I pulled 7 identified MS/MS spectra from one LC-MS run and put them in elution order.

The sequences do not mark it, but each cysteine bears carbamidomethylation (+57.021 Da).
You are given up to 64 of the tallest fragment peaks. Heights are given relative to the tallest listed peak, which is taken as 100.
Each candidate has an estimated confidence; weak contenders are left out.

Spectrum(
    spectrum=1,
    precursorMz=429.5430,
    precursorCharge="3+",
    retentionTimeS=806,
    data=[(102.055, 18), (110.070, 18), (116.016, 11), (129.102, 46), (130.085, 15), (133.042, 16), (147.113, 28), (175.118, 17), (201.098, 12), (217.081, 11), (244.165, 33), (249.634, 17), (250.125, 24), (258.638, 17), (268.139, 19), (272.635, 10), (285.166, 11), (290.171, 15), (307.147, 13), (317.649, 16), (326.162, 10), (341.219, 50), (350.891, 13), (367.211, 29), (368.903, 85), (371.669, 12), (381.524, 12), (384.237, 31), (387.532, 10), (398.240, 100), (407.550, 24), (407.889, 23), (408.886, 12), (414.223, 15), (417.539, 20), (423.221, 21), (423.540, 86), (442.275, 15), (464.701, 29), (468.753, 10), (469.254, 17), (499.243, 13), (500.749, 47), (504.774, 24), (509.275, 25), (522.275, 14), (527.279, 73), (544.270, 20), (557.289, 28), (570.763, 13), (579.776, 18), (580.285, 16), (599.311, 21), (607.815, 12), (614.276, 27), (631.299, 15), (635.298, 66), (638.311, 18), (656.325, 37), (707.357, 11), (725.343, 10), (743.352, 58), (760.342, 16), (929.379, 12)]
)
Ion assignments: [(147.11, "y1+ +K"), (244.17, "y2+ +P"), (341.22, "y3+ +P"), (398.24, "y4+ +G"), (527.28, "y5+ +E"), (656.33, "y6+ +E"), (743.35, "y7+ +S"), (579.78, "y10++ +RVC"), (285.17, "b2+ +QR"), (384.24, "b3+ +V"), (544.27, "b4+ +C"), (272.64, "b4++"), (631.30, "b5+ +S"), (760.34, "b6+ +E"), (570.76, "b10++"), (129.10, "y1-H2O+"), (130.09, "y1-NH3+"), (509.28, "y5-H2O+"), (638.31, "y6-H2O+"), (725.34, "y7-H2O+"), (268.14, "b2-NH3+"), (367.21, "b3-NH3+"), (614.28, "b5-NH3+"), (307.15, "b5-H2O++"), (371.67, "b6-H2O++"), (929.38, "b8-NH3+"), (464.70, "b8-H2O++"), (423.54, "prec-H2O+++"), (217.08, "internal SE"), (102.06, "imm. E"), (133.04, "imm. C(cam)")]
Putative IDs: {"QRVCSEEGPPK": 0.99}
Precursor error: -1.0 ppm
Matched intensity: 57%
Backbone bonds with an ion: 10 of 10

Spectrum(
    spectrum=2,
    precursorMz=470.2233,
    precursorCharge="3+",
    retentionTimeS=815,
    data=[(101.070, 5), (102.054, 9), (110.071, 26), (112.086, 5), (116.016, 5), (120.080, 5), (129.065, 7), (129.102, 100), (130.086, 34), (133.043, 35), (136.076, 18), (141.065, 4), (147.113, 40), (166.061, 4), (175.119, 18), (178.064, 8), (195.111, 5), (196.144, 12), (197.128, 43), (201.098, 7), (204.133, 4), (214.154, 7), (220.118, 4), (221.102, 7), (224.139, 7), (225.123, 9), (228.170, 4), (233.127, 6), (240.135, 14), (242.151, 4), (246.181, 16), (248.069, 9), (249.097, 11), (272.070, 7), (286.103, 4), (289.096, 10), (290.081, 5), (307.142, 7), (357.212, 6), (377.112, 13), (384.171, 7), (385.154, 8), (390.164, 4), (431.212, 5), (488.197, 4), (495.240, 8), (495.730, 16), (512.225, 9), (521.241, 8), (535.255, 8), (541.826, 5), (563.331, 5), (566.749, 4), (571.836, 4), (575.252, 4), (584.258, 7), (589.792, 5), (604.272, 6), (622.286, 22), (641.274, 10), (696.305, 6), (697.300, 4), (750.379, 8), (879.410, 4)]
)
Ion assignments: [(147.11, "y1+ +K"), (246.18, "y2+ +V"), (535.26, "y4+ +CE"), (622.29, "y5+ +S"), (750.38, "y6+ +K"), (879.41, "y7+ +E"), (584.26, "y9++ +CQ"), (242.15, "b2+ +QL"), (129.10, "y1-H2O+"), (130.09, "y1-NH3+"), (228.17, "y2-H2O+"), (357.21, "y3-H2O+"), (604.27, "y5-H2O+"), (431.21, "y7-H2O++"), (495.24, "y8-H2O++"), (495.73, "y8-NH3++"), (575.25, "y9-H2O++"), (224.14, "b2-H2O+"), (225.12, "b2-NH3+"), (384.17, "b3-H2O+"), (385.15, "b3-NH3+"), (512.23, "b4-H2O+"), (641.27, "b5-H2O+"), (101.07, "a1+"), (214.15, "a2+"), (377.11, "internal SCE"), (102.05, "imm. E"), (133.04, "imm. C(cam)")]
Putative IDs: {"QLCQEKSCEVK": 0.99}
Precursor error: -0.4 ppm
Matched intensity: 57%
Backbone bonds with an ion: 7 of 10

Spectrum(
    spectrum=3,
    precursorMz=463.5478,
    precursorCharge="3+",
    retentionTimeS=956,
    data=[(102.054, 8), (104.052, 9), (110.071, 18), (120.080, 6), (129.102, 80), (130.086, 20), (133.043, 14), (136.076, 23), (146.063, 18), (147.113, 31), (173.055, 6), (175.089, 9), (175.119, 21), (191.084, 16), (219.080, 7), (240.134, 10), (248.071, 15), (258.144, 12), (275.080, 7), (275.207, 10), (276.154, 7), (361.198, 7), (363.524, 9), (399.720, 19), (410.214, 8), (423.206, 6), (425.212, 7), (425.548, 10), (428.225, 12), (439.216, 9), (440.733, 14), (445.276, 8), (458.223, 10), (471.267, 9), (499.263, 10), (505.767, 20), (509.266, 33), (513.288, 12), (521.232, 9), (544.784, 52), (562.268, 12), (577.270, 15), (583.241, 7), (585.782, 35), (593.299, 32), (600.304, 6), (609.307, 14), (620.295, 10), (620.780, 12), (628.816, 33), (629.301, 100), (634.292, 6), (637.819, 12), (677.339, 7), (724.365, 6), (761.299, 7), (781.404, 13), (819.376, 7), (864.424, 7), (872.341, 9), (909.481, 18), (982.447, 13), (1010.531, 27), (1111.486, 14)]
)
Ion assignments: [(147.11, "y1+ +K"), (276.15, "y2+ +E"), (439.22, "y3+ +Y"), (909.48, "y7+"), (1010.53, "y8+ +T"), (505.77, "y8++"), (585.78, "y9++ +C"), (629.30, "y10++ +S"), (219.08, "b2+ +MS"), (129.10, "y1-H2O+"), (130.09, "y1-NH3+"), (258.14, "y2-H2O+"), (577.27, "y9-NH3++"), (620.30, "y10-H2O++"), (620.78, "y10-NH3++"), (191.08, "a2+"), (471.27, "internal NTRV"), (102.05, "imm. E"), (104.05, "imm. M"), (133.04, "imm. C(cam)"), (136.08, "imm. Y")]
Putative IDs: {"MSCTNTRVYEK": 0.99}
Precursor error: -0.6 ppm
Matched intensity: 46%
Backbone bonds with an ion: 7 of 10

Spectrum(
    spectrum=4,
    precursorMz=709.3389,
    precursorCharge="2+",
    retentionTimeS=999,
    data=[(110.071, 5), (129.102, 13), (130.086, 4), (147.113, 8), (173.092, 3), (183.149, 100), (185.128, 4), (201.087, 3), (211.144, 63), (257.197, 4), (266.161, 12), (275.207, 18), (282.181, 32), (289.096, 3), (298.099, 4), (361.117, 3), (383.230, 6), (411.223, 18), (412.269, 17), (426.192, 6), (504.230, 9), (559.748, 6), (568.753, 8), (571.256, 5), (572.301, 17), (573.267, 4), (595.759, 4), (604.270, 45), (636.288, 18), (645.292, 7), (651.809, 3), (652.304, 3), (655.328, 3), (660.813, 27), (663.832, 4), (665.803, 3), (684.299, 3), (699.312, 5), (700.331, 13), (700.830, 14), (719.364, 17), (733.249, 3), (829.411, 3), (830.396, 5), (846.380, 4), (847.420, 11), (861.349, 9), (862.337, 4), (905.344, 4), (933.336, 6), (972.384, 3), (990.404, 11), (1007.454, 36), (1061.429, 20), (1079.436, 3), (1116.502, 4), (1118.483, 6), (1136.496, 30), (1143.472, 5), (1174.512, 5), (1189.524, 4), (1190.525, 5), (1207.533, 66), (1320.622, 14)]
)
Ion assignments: [(147.11, "y1+ +K"), (275.21, "y2+ +K"), (412.27, "y3+ +H"), (572.30, "y4+ +C"), (719.36, "y5+ +F"), (847.42, "y6+ +Q"), (1007.45, "y7+ +C"), (504.23, "y7++"), (1136.50, "y8+ +E"), (568.75, "y8++"), (1207.53, "y9+ +A"), (604.27, "y9++"), (1320.62, "y10+ +L"), (660.81, "y10++"), (211.14, "b2+ +PL"), (282.18, "b3+ +A"), (411.22, "b4+ +E"), (571.26, "b5+ +C"), (699.31, "b6+ +Q"), (846.38, "b7+ +F"), (1143.47, "b9+ +CH"), (636.29, "b10++ +K"), (129.10, "y1-H2O+"), (130.09, "y1-NH3+"), (257.20, "y2-H2O+"), (830.40, "y6-NH3+"), (1118.48, "y8-H2O+"), (559.75, "y8-H2O++"), (1189.52, "y9-H2O+"), (595.76, "y9-NH3++"), (651.81, "y10-H2O++"), (652.30, "y10-NH3++"), (183.15, "a2+"), (383.23, "a4+"), (700.33, "prec-H2O++"), (700.83, "prec-NH3++"), (173.09, "internal AE-CO"), (185.13, "internal LA"), (201.09, "internal AE"), (266.16, "internal HK"), (289.10, "internal CQ"), (298.10, "internal CH"), (361.12, "internal AEC"), (426.19, "internal CHK"), (110.07, "imm. H"), (1190.53, "y9-H2O+ isotope")]
Putative IDs: {"PLAECQFCHKK": 0.99}
Precursor error: -0.7 ppm
Matched intensity: 88%
Backbone bonds with an ion: 10 of 10

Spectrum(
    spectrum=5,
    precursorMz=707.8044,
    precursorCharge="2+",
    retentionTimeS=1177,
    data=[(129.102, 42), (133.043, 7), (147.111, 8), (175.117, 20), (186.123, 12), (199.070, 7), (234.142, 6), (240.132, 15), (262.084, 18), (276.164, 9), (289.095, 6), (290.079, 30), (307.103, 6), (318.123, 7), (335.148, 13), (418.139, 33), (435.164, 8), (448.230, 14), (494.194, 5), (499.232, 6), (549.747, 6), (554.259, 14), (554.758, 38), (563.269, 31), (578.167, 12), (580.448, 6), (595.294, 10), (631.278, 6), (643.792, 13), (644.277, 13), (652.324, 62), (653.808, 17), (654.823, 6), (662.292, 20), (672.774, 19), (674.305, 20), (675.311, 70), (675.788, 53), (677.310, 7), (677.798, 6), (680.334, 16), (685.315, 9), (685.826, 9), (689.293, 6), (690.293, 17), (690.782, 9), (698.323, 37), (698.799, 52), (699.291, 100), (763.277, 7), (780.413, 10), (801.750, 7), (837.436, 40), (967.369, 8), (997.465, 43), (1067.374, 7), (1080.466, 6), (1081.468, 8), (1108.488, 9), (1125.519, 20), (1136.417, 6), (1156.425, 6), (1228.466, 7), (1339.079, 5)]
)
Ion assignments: [(175.12, "y1+ +R"), (335.15, "y2+ +C"), (448.23, "y3+ +I"), (595.29, "y4+ +F"), (652.32, "y5+ +G"), (780.41, "y6+ +K"), (837.44, "y7+ +G"), (997.47, "y8+ +C"), (499.23, "y8++"), (1125.52, "y9+ +Q"), (563.27, "y9++"), (290.08, "b2+ +CE"), (418.14, "b3+ +Q"), (578.17, "b4+ +C"), (763.28, "b6+ +GK"), (967.37, "b8+ +GF"), (1080.47, "b9+ +I"), (318.12, "y2-NH3+"), (1108.49, "y9-NH3+"), (554.76, "y9-NH3++"), (133.04, "a1+"), (262.08, "a2+"), (698.80, "prec-H2O++"), (699.29, "prec-NH3++"), (186.12, "internal GK"), (289.10, "internal QC"), (1081.47, "b9+ isotope")]
Putative IDs: {"CEQCGKGFICR": 0.99}
Precursor error: -0.6 ppm
Matched intensity: 54%
Backbone bonds with an ion: 9 of 10

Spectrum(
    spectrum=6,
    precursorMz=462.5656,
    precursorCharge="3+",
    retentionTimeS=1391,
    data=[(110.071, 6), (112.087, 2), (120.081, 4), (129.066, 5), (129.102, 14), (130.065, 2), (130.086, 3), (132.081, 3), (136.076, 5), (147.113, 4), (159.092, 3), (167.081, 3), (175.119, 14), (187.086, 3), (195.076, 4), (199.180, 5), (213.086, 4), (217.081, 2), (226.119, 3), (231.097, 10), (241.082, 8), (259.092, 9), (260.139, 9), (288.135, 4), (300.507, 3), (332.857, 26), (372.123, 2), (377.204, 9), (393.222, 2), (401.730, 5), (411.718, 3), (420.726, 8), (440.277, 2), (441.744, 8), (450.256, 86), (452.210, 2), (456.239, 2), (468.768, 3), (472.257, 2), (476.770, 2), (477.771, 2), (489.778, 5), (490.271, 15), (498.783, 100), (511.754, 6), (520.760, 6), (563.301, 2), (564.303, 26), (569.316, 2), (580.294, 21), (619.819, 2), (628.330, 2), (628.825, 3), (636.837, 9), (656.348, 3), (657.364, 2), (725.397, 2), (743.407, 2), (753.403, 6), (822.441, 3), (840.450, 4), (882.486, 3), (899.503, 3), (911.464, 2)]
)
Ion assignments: [(175.12, "y1+ +R"), (401.73, "y6++"), (899.50, "y7+ +P"), (450.26, "y7++"), (498.78, "y8++ +P"), (332.86, "y8+++"), (564.30, "y9++ +M"), (628.83, "y10++ +E"), (259.09, "b2+ +EE"), (657.36, "y5-NH3+"), (882.49, "y7-NH3+"), (441.74, "y7-NH3++"), (489.78, "y8-H2O++"), (490.27, "y8-NH3++"), (619.82, "y10-H2O++"), (241.08, "b2-H2O+"), (372.12, "b3-H2O+"), (231.10, "a2+"), (226.12, "internal PQ"), (452.21, "internal PPQE"), (725.40, "internal PQELTR"), (112.09, "imm. R-NH3")]
Putative IDs: {"EEMPPQELTRR": 0.99}
Precursor error: -1.4 ppm
Matched intensity: 64%
Backbone bonds with an ion: 6 of 10

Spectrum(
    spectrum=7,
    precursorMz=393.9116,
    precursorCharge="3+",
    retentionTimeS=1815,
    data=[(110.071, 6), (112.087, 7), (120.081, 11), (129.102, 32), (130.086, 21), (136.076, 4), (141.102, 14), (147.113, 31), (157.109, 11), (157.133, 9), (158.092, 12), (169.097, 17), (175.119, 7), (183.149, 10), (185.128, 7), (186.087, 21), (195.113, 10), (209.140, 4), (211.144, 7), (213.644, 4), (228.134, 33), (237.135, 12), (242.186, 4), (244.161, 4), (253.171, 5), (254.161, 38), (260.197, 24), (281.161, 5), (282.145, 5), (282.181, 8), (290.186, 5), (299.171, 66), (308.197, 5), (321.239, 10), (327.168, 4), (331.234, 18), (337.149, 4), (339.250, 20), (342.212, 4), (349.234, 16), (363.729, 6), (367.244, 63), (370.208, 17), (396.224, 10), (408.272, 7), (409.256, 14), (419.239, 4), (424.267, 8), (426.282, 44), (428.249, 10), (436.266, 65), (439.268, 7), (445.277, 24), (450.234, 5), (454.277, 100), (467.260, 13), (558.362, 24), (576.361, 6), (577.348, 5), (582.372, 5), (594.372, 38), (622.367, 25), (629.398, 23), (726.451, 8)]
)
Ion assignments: [(147.11, "y1+ +K"), (260.20, "y2+ +L"), (331.23, "y3+ +A"), (445.28, "y4+ +N"), (558.36, "y5+ +L"), (629.40, "y6+ +A"), (726.45, "y7+ +P"), (363.73, "y7++"), (254.16, "b2+ +RP"), (367.24, "b3+ +L"), (454.28, "b4+ +S"), (622.37, "b6+ +PA"), (129.10, "y1-H2O+"), (130.09, "y1-NH3+"), (242.19, "y2-H2O+"), (428.25, "y4-NH3+"), (237.14, "b2-NH3+"), (349.23, "b3-H2O+"), (175.12, "b3-H2O++"), (436.27, "b4-H2O+"), (339.25, "a3+"), (426.28, "a4+"), (594.37, "a6+"), (141.10, "internal PA-CO"), (157.13, "internal AL-CO"), (158.09, "internal NA-CO"), (169.10, "internal PA"), (183.15, "internal PL-CO"), (185.13, "internal AL"), (186.09, "internal NA"), (211.14, "internal PL"), (228.13, "internal LN"), (282.18, "internal PAL"), (299.17, "internal ALN"), (370.21, "internal ALNA"), (396.22, "internal PALN"), (467.26, "internal PALNA"), (112.09, "imm. R-NH3")]
Putative IDs: {"RPLSPALNALK": 0.99}
Precursor error: -0.5 ppm
Matched intensity: 85%
Backbone bonds with an ion: 9 of 10

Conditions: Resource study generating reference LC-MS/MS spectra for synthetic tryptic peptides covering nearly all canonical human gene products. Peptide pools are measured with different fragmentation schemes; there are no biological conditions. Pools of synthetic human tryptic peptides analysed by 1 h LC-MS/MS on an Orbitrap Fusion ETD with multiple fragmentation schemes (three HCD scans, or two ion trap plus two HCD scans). Experimental condition: run type: standard. Fragmentation by HCD. No biological sample was used; the peptides were synthesised.